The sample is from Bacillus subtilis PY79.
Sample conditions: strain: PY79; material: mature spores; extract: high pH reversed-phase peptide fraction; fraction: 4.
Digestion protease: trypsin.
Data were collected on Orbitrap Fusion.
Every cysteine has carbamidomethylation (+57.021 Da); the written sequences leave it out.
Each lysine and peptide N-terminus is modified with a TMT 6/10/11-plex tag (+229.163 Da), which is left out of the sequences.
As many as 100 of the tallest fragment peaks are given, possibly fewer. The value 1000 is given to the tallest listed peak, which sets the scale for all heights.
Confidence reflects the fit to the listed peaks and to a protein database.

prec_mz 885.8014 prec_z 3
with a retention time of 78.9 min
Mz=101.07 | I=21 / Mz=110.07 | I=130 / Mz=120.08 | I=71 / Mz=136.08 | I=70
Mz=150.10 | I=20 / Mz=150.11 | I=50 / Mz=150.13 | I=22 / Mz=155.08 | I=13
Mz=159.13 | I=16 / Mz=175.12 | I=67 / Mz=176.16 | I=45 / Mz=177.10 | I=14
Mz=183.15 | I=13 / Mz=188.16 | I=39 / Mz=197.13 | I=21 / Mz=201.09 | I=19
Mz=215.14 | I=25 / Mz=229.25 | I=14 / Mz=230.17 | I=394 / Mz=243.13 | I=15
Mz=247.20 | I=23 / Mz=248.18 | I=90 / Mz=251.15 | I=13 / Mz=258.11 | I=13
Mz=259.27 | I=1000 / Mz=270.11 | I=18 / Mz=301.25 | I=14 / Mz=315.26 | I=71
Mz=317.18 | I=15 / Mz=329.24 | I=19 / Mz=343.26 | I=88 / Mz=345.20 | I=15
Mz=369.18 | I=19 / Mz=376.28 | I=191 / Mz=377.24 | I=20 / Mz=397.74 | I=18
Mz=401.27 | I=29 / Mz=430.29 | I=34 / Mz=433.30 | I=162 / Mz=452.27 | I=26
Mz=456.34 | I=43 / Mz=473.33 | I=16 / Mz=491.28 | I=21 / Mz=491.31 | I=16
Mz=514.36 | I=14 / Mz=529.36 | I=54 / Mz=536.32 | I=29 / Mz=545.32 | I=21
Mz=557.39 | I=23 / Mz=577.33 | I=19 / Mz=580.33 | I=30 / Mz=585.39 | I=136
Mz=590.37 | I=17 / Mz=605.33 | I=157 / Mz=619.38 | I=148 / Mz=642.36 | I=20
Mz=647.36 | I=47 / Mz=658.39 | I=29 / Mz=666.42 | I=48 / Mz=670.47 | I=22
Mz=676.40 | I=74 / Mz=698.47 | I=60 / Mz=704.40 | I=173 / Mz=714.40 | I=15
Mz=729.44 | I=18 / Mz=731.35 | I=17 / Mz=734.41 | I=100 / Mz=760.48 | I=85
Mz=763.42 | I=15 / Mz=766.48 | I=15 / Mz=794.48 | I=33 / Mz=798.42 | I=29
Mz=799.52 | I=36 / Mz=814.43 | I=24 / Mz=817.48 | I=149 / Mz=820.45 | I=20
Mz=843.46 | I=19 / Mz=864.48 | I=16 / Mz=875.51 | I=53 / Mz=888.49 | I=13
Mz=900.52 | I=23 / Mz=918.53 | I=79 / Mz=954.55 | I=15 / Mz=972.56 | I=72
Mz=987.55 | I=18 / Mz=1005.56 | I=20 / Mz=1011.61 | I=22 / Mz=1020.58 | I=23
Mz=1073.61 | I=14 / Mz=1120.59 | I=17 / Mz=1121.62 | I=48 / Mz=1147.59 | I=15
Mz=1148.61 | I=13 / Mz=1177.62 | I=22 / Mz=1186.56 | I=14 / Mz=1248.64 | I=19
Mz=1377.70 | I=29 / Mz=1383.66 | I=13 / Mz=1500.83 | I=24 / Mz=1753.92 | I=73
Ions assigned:
imm Q: 101.07
imm H: 110.07
imm F: 120.08
y1: 175.12
tag ion: 230.17
a1: 301.25
y5-H2O 2+: 317.18
b1: 329.24
b5 2+: 397.74
b2: 430.29
b3: 529.36
y4: 536.32
b8 2+: 580.33
b4: 666.42
a5: 766.48
b5: 794.48
y6: 798.42
y12: 1383.66
Interpretation: VTVHQHLDIGQGEVDFDTIFR (prob. 90%)
Mass error: +6.3 ppm
Residues whose order the peaks leave open: H6-D8, G10-D15, F16-D17, T18-F20